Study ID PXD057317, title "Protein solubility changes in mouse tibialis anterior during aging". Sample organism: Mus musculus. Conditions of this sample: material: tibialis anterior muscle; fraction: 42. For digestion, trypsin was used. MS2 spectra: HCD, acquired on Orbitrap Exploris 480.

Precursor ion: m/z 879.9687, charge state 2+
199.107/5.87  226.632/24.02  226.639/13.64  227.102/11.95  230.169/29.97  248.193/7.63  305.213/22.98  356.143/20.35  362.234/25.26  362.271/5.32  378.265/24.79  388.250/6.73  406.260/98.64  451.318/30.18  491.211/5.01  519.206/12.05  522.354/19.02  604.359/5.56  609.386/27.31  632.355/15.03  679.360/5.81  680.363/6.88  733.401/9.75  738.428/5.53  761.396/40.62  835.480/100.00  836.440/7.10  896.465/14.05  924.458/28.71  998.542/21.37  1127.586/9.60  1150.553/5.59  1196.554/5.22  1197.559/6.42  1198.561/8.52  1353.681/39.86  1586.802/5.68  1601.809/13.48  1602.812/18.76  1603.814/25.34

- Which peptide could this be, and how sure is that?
  1) [TMTpro]-TPEEYPESAK[TMTpro] [99%]

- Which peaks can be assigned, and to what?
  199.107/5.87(internal PE-CO)  226.632/24.02(?)  226.639/13.64(?)  227.102/11.95(internal PE)  230.169/29.97(?)  248.193/7.63(?)  305.213/22.98(tag ion)  356.143/20.35(internal PEE)  362.234/25.26(?)  362.271/5.32(?)  378.265/24.79(a1)  388.250/6.73(?)  406.260/98.64(b1)  451.318/30.18(y1)  491.211/5.01(?)  519.206/12.05(internal PEEY)  522.354/19.02(y2)  604.359/5.56(a3)  609.386/27.31(y3)  632.355/15.03(b3)  679.360/5.81(?)  680.363/6.88(?)  733.401/9.75(a4)  738.428/5.53(y4)  761.396/40.62(b4)  835.480/100.00(y5)  836.440/7.10(?)  896.465/14.05(a5)  924.458/28.71(b5)  998.542/21.37(y6)  1127.586/9.60(y7)  1150.553/5.59(b7)  1196.554/5.22(?)  1197.559/6.42(?)  1198.561/8.52(?)  1353.681/39.86(y9)  1586.802/5.68(?)  1601.809/13.48(?)  1602.812/18.76(?)  1603.814/25.34(?)

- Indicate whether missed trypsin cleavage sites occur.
  No.